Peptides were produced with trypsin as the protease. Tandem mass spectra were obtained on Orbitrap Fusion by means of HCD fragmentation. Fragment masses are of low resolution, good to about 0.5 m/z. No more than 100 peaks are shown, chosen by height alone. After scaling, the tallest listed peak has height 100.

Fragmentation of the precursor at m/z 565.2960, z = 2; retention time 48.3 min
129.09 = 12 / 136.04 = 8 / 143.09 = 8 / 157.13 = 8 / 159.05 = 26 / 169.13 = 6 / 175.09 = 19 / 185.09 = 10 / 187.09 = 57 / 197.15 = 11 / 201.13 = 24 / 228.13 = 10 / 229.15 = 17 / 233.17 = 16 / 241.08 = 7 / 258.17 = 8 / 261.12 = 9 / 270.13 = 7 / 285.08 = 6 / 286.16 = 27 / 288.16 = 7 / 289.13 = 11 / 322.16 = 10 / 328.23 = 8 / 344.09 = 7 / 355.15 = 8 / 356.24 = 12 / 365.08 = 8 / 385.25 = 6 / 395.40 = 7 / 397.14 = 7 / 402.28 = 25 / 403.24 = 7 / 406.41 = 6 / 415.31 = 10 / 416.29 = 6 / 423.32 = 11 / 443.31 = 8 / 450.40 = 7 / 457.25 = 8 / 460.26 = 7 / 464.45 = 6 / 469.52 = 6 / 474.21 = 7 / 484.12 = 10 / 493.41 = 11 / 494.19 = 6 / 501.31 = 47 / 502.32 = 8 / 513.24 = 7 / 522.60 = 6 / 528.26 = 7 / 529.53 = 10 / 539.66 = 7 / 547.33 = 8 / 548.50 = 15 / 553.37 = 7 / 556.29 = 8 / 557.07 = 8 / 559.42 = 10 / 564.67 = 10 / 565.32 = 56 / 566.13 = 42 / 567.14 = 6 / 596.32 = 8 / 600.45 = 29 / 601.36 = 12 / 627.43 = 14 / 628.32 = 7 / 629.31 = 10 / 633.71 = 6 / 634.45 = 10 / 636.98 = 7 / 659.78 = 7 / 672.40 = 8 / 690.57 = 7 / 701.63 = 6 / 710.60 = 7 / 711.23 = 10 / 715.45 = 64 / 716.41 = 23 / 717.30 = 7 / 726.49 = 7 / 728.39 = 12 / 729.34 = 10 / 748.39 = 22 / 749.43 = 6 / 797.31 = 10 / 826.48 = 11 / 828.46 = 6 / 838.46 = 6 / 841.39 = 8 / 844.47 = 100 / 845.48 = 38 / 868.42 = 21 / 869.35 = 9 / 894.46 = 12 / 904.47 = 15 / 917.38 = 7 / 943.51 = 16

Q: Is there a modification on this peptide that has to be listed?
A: No, none to report.

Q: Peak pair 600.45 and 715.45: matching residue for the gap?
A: The spacing of 115.00 matches aspartate (D), whose residue mass is 115.03.

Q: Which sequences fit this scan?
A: DAVEDVVLNR [very strong, 99%]

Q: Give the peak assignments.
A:
y1 +R 175.09
y2 +N 289.13
y3 +L 402.28
y4 +V 501.31
y5 +V 600.45
y6 +D 715.45
y7 +E 844.47
y8 +V 943.51
b2 +DA 187.09
b3 +V 286.16
b4 +E 415.31
b6 +DV 629.31
b7 +V 728.39
b8 +L 841.39
y1-H2O 157.13
y3-NH3 385.25
y7-H2O 826.48
b2-H2O 169.13
b4-H2O 397.14
a2 159.05
a3 258.17
parent-H2O 2+ 556.29
y3 isotope 403.24
y5 isotope 601.36
y6 isotope 716.41
y7 isotope 845.48